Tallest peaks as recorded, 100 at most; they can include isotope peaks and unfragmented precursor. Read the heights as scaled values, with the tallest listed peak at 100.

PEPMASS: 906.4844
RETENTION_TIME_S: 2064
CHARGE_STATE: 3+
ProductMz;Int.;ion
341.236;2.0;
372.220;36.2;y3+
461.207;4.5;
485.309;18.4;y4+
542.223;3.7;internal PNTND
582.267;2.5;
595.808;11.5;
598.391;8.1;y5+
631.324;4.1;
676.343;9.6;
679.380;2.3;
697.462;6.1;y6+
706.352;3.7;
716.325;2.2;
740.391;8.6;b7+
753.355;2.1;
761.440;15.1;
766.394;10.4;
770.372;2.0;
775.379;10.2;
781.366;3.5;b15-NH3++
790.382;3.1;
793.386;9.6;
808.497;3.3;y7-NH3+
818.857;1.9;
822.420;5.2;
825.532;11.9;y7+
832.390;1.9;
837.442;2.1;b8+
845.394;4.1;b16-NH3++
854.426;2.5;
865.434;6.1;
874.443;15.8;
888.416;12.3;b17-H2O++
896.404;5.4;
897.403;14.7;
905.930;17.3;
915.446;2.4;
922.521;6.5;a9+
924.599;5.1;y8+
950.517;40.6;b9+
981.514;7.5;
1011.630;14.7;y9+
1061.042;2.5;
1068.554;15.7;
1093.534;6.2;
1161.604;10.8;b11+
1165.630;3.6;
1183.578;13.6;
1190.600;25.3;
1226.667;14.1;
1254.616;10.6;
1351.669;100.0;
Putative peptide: AIAIM[Oxidation]SHPIPNTNDSQSVQVILPQK (high)
Mods: oxidation on M5
Elemental formula: C118H197N33O38S
Calculated mass: 2716.4218 Da
Precursor error: +3.5 ppm
Intensity explained: 35%
Backbone bonds with an ion: 11 of 24
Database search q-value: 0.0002
Precursor neutral mass: 2716.431 Da

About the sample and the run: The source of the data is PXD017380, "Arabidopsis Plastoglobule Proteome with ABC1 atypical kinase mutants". The sample material stems from Arabidopsis thaliana. Sample details: strain: Col-0; time: 2.5 weeks growth; medium: soil, 16 hour photoperiod. The sample was digested using trypsin. MS instrument: Q Exactive.